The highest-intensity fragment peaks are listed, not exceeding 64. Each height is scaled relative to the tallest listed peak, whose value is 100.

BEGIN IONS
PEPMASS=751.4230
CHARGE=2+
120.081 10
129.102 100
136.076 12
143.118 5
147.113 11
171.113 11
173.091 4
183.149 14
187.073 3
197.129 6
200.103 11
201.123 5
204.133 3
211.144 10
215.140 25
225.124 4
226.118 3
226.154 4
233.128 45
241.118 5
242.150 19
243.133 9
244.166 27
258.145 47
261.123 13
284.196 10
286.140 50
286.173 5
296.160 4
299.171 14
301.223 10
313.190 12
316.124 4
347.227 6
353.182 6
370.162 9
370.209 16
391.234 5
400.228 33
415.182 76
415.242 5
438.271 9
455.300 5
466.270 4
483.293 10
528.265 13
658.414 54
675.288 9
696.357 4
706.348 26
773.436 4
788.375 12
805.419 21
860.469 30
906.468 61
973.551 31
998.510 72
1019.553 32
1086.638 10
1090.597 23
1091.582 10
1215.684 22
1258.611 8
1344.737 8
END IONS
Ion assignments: [(120.081, "imm(F)"), (129.102, "y1-H2O"), (143.118, "a2"), (147.113, "y1"), (171.113, "b2"), (226.154, "y2-H2O"), (244.166, "y2"), (284.196, "b3"), (299.171, "internal-GLQ"), (313.190, "internal-LQA"), (316.124, "internal-SNN"), (370.209, "internal-GLQA"), (391.234, "y3"), (455.300, "a5"), (466.270, "b5-NH3"), (483.293, "b5"), (706.348, "y6"), (805.419, "y7"), (906.468, "y8"), (1019.553, "y9"), (1090.597, "y10")]
Leading candidate: LGLQALTVSNNFPK
Conf.: 99%
Calculated mass: 1500.8300 Da
Precursor error: +0.9 ppm
Explained intensity: 36%
Bonds covered: 10 of 13
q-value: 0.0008
Taxon: Verticillium dahliae
Measured neutral mass: 1500.831 Da

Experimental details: Taxon: Verticillium dahliae JR2. Experimental condition: strain: JR2; material: mycelium; medium: simulated xylem medium; time: 2 days; extract: GFP pull-down eluate. Digestion: trypsin. Run on Q Exactive HF. Fragment peaks have been charge-reduced to 1+ wherever their charge could be determined.